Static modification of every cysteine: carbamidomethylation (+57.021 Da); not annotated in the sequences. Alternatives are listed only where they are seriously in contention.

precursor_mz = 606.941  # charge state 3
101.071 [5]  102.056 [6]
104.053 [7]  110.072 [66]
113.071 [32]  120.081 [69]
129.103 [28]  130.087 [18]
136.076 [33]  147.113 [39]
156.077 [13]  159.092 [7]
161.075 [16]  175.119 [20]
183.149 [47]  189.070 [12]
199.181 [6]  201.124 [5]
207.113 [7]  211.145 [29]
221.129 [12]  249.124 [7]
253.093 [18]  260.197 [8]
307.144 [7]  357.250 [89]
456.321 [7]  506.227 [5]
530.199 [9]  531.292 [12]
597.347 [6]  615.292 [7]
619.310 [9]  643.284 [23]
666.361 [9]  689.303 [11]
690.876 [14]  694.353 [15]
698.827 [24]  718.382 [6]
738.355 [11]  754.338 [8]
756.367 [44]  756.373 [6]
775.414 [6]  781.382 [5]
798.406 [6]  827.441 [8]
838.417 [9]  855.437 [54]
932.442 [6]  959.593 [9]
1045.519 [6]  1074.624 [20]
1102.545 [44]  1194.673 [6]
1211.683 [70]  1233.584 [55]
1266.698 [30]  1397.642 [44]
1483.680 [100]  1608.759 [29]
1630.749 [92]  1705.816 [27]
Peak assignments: {"101.071": "immonium Q", "102.056": "immonium E", "104.053": "immonium M", "120.081": "immonium F", "136.076": "immonium Y", "161.075": "a2+", "175.119": "y1+", "189.070": "b2+", "689.303": "y5+", "698.827": "y11++", "932.442": "y7+", "1045.519": "y8+", "1102.545": "y9+", "1233.584": "y10+", "1483.680": "y12+", "1630.749": "y13+"}
Rank 1: GMFSYMGLSRPQCER, 99%
PTMs: only the fixed ones | Chemical formula: C76H119N23O23S3 | Matched intensity: 35% | Precursor neutral mass: 1817.801 Da

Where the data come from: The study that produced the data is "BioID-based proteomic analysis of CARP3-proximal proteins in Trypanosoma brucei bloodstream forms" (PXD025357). This sample is of Trypanosoma brucei origin. Sample conditions: material: cells; time: bloodstream form. The peptides result from digestion with trypsin. Instrument | Q Exactive. Charge deconvolution was applied to those fragments whose charge was readable.